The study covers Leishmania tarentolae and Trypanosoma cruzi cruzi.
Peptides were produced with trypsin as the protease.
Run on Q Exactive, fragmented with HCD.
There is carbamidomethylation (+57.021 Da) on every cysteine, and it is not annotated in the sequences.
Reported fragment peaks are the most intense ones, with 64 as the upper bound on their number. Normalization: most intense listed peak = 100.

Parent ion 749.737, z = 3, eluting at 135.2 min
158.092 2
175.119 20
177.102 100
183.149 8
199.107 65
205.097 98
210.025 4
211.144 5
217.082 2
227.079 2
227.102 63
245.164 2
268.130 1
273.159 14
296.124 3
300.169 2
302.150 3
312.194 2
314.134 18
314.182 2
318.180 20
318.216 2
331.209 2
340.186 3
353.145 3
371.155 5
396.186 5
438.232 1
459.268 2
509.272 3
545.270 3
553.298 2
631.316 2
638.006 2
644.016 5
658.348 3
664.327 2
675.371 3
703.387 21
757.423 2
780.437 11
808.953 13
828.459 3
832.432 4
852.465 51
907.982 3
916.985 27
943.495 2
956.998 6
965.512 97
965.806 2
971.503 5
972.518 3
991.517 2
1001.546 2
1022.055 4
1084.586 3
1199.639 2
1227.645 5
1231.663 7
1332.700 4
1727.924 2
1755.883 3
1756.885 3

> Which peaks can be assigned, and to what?
175.119 → y1+
331.209 → y3+
459.268 → y4+
703.387 → y6+
832.432 → y7+
675.371 → y11++
780.437 → y13++
808.953 → y14++
852.465 → y15++
916.985 → y16++
965.512 → y17++
1022.055 → y18++
205.097 → b2+
318.180 → b3+
158.092 → y1-NH3+
314.182 → y3-NH3+
971.503 → y8-NH3+
1084.586 → y9-NH3+
1231.663 → y10-NH3+
1332.700 → y11-NH3+
907.982 → y16-H2O++
956.998 → y17-NH3++
300.169 → b3-H2O+
177.102 → a2+
183.149 → int LP-CO
199.107 → int PE-CO
211.144 → int LP
217.082 → int ES
227.102 → int PE
296.124 → int PES-H2O
312.194 → int PLT
314.134 → int PES
340.186 → int LPE
371.155 → int PESG

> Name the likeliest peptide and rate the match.
GFLPESGPLTFIREPFQGVR
Match probability: 0.99

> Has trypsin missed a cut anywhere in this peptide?
The number of missed sites is 1: after R13.

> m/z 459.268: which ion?
The annotation at m/z 459.268 is y4+, which stands for the last 4 residues (QGVR), charge 1+.